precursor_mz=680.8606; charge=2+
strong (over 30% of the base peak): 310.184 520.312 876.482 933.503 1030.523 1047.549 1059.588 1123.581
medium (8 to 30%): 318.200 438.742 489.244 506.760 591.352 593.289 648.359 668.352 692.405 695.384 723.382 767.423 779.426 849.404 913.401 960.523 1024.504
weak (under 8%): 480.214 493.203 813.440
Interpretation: VDVNGPSTAPIYK, secure, 99%
Molecular formula: C61H97N15O20
Calculated monoisotopic mass: 1359.7034 Da
Precursor mass error: +2.4 ppm
Matched intensity: 54%
Bonds covered: 7 of 12
Order taken from the database: V1-V3, P10-K13
Peak assignments: y8++ at 438.74; y4+ at 520.31; y5+ at 591.35; y6+ at 692.41; y7+ at 779.43; y8+ at 876.48; y9+ at 933.50; y10-NH3+ at 1030.52; y10+ at 1047.55

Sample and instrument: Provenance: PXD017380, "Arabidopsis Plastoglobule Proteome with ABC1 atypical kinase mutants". The analysed material came from Arabidopsis thaliana. Proteolytic enzyme: trypsin. MS/MS acquired on Q Exactive.